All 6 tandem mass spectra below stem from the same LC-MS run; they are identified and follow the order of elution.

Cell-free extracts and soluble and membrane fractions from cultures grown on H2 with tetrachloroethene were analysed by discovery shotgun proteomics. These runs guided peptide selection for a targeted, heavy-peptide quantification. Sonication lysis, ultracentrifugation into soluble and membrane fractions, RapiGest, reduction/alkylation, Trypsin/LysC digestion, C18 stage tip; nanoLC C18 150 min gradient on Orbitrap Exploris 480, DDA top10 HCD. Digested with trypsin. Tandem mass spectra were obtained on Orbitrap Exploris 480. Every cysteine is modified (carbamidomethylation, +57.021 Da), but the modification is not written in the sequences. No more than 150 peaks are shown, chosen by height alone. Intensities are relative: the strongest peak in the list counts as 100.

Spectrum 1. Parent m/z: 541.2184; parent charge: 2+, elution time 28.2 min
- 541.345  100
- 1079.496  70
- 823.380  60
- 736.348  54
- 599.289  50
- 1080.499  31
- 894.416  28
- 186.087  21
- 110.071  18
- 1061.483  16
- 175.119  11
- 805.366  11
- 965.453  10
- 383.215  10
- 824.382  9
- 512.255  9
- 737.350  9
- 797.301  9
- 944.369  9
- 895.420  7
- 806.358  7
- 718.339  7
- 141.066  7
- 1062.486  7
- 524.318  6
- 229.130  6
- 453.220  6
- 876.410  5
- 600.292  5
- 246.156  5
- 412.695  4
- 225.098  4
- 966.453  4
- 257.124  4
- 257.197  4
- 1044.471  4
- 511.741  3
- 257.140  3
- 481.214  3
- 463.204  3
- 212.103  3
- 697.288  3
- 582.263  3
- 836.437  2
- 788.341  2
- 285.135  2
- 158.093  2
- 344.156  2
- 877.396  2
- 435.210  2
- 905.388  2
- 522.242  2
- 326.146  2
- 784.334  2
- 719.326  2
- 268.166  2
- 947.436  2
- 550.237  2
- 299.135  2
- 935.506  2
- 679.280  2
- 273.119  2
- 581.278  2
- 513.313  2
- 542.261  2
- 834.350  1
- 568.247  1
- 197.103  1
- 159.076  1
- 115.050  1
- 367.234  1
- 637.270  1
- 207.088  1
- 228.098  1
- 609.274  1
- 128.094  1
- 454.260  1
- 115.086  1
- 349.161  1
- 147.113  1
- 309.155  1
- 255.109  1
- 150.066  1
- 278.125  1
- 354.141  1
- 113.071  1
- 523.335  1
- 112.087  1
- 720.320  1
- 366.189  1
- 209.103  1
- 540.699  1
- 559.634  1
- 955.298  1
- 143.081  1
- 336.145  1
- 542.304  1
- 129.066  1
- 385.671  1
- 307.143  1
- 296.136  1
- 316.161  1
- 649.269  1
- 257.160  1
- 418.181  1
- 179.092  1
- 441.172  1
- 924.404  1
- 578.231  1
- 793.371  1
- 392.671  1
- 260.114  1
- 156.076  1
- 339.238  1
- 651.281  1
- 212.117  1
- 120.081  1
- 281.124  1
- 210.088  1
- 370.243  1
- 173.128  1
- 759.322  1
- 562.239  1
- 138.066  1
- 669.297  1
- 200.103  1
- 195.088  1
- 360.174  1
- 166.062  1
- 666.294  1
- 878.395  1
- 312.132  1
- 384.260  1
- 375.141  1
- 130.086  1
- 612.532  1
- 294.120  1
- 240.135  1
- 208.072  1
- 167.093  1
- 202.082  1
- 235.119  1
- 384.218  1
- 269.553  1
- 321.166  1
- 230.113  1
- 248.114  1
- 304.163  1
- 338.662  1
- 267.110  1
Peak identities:
- imm H, 110.071
- imm R-NH3, 112.087
- imm F, 120.081
- y1-NH3, 158.093
- y1, 175.119
- a2, 257.140
- y4-NH3(2+), 267.110
- b2, 285.135
- y4, 550.237
- y5, 637.270
- y6, 797.301
- y7, 944.369
Candidates: {"HFCSTCNR": 0.90}
Elemental formula: C42H64N16O14S2
Precursor mass error: -0.6 ppm
Backbone bonds with an ion: 5 of 7
Observed mass: 1080.422 Da

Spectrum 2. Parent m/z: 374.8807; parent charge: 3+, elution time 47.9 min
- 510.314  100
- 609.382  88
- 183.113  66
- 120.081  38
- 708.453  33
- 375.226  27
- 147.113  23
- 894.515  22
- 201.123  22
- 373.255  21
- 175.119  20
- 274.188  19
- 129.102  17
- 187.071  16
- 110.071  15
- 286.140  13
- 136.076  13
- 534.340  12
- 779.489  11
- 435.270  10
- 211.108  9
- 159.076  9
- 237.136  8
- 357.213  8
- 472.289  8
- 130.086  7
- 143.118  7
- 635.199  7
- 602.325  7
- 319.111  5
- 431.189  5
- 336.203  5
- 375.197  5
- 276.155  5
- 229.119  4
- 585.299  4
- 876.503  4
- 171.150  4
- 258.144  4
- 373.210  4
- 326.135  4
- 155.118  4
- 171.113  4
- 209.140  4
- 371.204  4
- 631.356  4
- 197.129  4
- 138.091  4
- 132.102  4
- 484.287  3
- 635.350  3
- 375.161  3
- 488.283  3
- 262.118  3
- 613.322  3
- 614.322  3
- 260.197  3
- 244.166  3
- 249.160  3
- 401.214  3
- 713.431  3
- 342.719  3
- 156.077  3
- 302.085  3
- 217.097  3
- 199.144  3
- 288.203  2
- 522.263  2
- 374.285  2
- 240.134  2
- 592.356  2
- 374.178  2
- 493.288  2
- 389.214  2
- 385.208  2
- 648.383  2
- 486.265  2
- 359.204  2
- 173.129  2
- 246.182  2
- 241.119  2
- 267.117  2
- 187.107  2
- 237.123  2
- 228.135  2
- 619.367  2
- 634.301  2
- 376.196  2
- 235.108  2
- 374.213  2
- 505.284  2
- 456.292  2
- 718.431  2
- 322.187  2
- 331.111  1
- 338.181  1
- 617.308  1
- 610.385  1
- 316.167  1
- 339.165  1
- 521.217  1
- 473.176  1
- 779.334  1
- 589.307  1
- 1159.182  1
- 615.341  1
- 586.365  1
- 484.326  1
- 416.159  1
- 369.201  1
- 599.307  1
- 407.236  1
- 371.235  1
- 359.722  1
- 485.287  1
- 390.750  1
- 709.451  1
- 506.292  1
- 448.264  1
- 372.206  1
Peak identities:
- imm H, 110.071
- int AV-CO, 143.118
- int DA-CO, 159.076
- int AV, 171.113
- int VV-CO, 171.150
- y1, 175.119
- int DA, 187.071
- int VV, 199.144
- a2, 201.123
- int VH-CO, 209.140
- b2-H2O, 211.108
- b2, 229.119
- int VH, 237.136
- y2, 274.188
- int VDA, 286.140
- b3-H2O, 326.135
- int VVH, 336.203
- precursor-NH3(3+), 369.201
- y3, 373.255
- int VDAV, 385.208
- int VVHV, 435.270
- y4-NH3, 493.288
- y4, 510.314
- y5-NH3, 592.356
- y5, 609.382
- y5 M+1, 610.385
- b6, 613.322
- y6, 708.453
- y6 M+1, 709.451
- y7, 779.489
- y8-H2O, 876.503
- y8, 894.515
Candidates: {"EVDAVVHVVR": 0.99}
Elemental formula: C49H83N15O15
Precursor mass error: +0.9 ppm
Backbone bonds with an ion: 8 of 9
Observed mass: 1121.620 Da

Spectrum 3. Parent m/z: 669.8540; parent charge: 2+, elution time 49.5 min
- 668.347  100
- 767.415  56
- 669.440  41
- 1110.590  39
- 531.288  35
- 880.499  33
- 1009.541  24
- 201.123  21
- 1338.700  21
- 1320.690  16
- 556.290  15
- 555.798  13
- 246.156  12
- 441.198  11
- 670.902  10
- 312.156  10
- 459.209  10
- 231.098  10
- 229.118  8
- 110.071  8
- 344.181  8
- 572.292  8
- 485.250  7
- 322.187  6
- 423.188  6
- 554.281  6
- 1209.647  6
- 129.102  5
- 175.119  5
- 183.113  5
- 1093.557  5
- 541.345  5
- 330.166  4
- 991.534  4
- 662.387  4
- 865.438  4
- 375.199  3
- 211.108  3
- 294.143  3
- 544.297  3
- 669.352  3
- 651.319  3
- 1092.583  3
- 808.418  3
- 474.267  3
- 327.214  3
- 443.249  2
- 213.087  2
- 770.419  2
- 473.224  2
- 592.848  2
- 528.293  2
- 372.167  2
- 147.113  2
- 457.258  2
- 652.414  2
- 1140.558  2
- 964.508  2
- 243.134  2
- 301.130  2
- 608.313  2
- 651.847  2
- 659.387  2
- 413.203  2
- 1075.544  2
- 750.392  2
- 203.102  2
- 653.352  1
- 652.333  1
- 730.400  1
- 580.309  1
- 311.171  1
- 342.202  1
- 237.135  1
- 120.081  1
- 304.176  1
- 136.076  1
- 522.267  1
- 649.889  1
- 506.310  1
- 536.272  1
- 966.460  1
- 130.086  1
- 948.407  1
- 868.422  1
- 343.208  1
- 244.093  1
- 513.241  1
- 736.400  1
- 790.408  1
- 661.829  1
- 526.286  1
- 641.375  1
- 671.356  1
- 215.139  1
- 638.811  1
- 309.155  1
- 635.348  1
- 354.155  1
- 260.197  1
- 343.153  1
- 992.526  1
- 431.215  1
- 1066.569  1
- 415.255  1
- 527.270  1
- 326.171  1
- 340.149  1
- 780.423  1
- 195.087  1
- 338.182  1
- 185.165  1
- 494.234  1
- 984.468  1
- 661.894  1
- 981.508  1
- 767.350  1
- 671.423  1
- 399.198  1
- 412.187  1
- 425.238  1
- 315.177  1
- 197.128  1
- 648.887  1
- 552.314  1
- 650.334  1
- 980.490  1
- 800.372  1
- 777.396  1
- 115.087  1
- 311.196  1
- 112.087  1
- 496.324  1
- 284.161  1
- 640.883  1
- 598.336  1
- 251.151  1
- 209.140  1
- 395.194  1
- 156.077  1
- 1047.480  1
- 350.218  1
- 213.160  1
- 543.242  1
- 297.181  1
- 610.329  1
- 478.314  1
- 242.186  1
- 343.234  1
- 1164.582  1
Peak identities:
- imm H, 110.071
- imm R-NH3, 112.087
- y1, 175.119
- int LV-CO, 185.165
- int HG, 195.087
- a2, 201.123
- int TE-CO, 203.102
- int VH-CO, 209.140
- b2-H2O, 211.108
- int TE-H2O, 213.087
- int LV, 213.160
- int EL-CO, 215.139
- b2, 229.118
- int TE, 231.098
- int VH, 237.135
- int EL, 243.134
- y2, 246.156
- b3-H2O, 312.156
- int TEL-H2O, 326.171
- b3, 330.166
- int ELV, 342.202
- int TEL, 344.181
- int LVH, 350.218
- y3, 375.199
- a4, 431.215
- b4-H2O, 441.198
- int VTEL, 443.249
- b4, 459.209
- y4, 474.267
- y5, 531.288
- a5, 544.297
- b5-H2O, 554.281
- y10(2+), 555.798
- b5, 572.292
- y6-H2O, 650.334
- y6-NH3, 651.319
- b6-H2O, 653.352
- y7-NH3, 750.392
- y7, 767.415
- a7, 780.423
- b7-H2O, 790.408
- b7, 808.418
- b8, 865.438
- y8, 880.499
- b9, 964.508
- y9-H2O, 991.534
- y9, 1009.541
- b10-H2O, 1075.544
- y10-H2O, 1092.583
- b10, 1093.557
- y10, 1110.590
- b11, 1164.582
- y11, 1209.647
- precursor, 1338.700
Candidates: {"EVTELVHGVEAR": 0.99}
Elemental formula: C57H95N17O20
Precursor mass error: -0.4 ppm
Backbone bonds with an ion: 10 of 11
Observed mass: 1337.693 Da

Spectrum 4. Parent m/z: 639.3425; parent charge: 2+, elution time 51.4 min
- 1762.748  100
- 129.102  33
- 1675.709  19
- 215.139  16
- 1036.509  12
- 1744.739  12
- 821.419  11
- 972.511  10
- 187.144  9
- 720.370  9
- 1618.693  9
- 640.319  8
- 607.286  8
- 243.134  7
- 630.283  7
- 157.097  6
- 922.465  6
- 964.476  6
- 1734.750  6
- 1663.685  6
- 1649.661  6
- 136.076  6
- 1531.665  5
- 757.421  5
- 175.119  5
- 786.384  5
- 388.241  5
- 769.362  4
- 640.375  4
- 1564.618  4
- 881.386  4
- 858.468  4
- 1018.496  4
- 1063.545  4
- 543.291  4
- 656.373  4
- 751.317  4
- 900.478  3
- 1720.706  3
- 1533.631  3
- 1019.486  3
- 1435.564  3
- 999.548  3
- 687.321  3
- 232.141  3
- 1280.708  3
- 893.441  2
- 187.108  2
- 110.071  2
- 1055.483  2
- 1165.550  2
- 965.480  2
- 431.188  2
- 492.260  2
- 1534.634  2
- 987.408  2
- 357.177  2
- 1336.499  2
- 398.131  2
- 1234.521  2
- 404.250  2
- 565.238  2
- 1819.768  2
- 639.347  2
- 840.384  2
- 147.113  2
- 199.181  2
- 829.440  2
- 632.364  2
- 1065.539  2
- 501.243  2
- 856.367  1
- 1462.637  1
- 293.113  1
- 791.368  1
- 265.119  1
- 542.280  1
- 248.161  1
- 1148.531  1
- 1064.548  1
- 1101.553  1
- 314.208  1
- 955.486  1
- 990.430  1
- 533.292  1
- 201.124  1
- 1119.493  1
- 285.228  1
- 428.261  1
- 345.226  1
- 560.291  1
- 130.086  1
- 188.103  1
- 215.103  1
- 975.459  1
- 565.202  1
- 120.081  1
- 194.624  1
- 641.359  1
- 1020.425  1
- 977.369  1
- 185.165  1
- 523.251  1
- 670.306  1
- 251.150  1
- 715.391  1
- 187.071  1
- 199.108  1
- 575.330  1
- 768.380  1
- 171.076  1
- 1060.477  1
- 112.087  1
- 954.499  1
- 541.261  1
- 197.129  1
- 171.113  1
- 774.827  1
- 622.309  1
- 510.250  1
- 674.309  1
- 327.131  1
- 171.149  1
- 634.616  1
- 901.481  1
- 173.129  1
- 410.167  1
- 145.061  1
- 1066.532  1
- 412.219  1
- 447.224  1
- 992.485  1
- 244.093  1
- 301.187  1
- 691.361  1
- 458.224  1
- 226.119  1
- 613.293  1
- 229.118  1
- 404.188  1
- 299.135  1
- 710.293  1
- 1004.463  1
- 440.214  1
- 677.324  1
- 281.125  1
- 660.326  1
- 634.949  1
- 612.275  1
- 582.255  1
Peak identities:
- y1-H2O, 129.102
- y1-NH3, 130.086
- y1, 147.113
- a2, 187.144
- b2-H2O, 197.129
- b2, 215.139
- y2, 248.161
- b3, 314.208
- y4, 404.250
- y8(2+), 447.224
- y5, 533.292
- y6, 632.364
- precursor(2+), 639.347
- y8-CH4SO, 829.440
- y8, 893.441
- y9-CH4SO, 900.478
- y9-CH4SO M+1, 901.481
- y9, 964.476
- y9 M+1, 965.480
- y10-CH4SO, 999.548
- y10, 1063.545
- y10 M+1, 1064.548
Candidates: {"TLVANM[Oxidation]VEGVTK": 0.90}
Elemental formula: C54H96N14O19S
Precursor mass error: +0.6 ppm
Backbone bonds with an ion: 8 of 11
Observed mass: 1276.670 Da
Probable co-eluting peptide: LENTTIDM[Oxidation]LGR (2+), giving y1 175.119, y2 232.141, b2 243.134, y3 345.226, b3 357.177, b4 458.224, y4 492.260, y5 607.286, y6 720.370, y7 821.419, y8 922.465, y9 1036.509, y10 1165.550

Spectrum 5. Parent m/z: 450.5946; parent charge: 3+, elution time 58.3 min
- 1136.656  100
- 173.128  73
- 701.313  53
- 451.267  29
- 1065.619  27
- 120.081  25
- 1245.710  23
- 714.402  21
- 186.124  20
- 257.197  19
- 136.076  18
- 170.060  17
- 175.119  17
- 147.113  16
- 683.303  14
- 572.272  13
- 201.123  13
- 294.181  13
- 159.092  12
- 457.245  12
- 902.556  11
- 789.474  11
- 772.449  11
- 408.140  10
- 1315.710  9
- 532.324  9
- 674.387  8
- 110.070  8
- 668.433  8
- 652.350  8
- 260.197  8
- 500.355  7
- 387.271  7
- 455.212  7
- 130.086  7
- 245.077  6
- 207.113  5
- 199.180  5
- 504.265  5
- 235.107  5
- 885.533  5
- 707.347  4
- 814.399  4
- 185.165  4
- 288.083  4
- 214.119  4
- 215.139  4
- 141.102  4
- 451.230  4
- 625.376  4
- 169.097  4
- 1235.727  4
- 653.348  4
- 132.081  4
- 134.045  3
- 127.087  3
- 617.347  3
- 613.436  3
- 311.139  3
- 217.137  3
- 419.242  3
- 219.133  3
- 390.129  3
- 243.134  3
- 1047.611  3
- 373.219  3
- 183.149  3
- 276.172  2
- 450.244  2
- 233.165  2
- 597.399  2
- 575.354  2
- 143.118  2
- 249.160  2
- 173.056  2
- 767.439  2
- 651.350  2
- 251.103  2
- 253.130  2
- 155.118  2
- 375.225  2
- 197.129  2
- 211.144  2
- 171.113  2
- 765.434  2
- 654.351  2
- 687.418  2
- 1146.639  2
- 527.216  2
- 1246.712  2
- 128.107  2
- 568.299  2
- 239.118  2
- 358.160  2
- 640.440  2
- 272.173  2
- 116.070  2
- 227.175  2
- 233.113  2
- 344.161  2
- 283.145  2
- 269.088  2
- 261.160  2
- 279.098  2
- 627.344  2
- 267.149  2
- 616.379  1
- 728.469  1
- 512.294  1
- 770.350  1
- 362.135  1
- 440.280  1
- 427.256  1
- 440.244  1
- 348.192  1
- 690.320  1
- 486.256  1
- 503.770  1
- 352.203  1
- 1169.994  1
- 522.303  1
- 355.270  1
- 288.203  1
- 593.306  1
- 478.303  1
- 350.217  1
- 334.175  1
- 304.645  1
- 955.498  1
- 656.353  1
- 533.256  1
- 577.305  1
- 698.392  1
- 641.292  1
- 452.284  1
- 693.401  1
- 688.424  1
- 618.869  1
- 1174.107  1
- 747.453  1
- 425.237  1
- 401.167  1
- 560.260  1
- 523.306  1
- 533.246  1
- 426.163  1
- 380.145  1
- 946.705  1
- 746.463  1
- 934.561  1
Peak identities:
- imm F, 120.081
- imm Y, 136.076
- y1, 175.119
- a2, 186.124
- b2, 214.119
- int VAY, 334.175
- int AYI, 348.192
- y3, 373.219
- y4-NH3, 512.294
- y5-NH3, 625.376
- y6-NH3, 772.449
- y6, 789.474
- y7-NH3, 885.533
- y7, 902.556
- y8-H2O, 1047.611
- y8, 1065.619
- y9, 1136.656
- y10, 1235.727
Candidates: {"NVAYIFIRPTR": 0.99}
Elemental formula: C63H100N18O15
Precursor mass error: +0.3 ppm
Backbone bonds with an ion: 7 of 10
Observed mass: 1348.762 Da

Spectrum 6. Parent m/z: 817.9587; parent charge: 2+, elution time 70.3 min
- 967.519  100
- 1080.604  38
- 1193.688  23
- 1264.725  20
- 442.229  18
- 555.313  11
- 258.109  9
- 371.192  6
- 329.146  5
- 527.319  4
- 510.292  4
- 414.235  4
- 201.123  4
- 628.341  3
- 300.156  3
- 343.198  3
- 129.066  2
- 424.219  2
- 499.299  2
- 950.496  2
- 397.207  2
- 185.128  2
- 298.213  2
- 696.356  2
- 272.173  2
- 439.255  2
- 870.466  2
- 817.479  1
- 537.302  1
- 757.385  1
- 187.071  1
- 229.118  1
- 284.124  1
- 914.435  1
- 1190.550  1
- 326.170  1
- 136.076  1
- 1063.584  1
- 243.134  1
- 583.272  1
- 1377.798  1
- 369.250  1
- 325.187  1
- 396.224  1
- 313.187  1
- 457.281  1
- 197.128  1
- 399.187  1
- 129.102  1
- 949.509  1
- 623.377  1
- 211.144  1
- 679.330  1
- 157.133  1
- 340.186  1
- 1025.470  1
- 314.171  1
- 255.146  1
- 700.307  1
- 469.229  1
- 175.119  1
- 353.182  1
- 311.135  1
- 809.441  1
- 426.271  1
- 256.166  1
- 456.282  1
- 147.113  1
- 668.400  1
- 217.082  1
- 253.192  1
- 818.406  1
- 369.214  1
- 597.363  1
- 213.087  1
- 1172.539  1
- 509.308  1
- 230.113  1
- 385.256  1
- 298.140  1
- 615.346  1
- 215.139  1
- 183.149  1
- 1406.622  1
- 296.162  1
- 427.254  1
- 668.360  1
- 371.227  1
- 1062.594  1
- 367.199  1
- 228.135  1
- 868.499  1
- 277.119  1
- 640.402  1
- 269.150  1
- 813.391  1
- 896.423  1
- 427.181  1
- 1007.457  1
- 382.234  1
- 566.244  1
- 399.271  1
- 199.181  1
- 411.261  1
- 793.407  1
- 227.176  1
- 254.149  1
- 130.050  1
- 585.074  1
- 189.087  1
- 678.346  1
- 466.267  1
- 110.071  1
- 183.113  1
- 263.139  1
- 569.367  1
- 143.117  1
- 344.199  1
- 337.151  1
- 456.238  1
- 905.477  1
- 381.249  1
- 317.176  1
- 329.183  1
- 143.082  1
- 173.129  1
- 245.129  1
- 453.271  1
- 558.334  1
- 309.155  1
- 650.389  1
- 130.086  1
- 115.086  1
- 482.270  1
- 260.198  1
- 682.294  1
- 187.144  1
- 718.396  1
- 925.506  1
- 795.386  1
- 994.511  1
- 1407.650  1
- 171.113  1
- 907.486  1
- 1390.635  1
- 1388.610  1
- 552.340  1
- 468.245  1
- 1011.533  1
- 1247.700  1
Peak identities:
- b2, 129.066
- int IA-CO, 157.133
- y1, 175.119
- int IP-CO, 183.149
- int IA, 185.128
- int GE, 187.071
- int II-CO, 199.181
- int IP, 211.144
- int EI-CO, 215.139
- int II, 227.176
- int NL, 228.135
- a3, 230.113
- int EI, 243.134
- y2-NH3, 255.146
- b3, 258.109
- y2, 272.173
- int EIA-H2O, 296.162
- int IAI, 298.213
- int GEI, 300.156
- int EIA, 314.171
- int NLP, 325.187
- int PLE, 340.186
- a4, 343.198
- a4 M+1, 344.199
- b4-H2O, 353.182
- b4, 371.192
- y3, 385.256
- a5, 414.235
- b5-H2O, 424.219
- int EIAI, 427.254
- b5, 442.229
- int IPLE, 453.271
- int PLEE, 469.229
- y4-NH3, 482.270
- y4, 499.299
- a6, 527.319
- b6-H2O, 537.302
- b6, 555.313
- int PLEEN, 583.272
- y5, 628.341
- a7, 640.402
- b7-H2O, 650.389
- b7, 668.400
- int PLEENL, 696.356
- y6, 757.385
- precursor-NH3(2+), 809.441
- y7, 870.466
- y8-H2O, 949.509
- y8-NH3, 950.496
- y8, 967.519
- y9-H2O, 1062.594
- y9-NH3, 1063.584
- y9, 1080.604
- y10, 1193.688
- y11-NH3, 1247.700
- y11, 1264.725
- y12, 1377.798
Candidates: {"AGEIAIIPLEENLPR": 0.99}
Elemental formula: C73H123N19O23
Precursor mass error: -0.7 ppm
Backbone bonds with an ion: 13 of 14
Observed mass: 1633.903 Da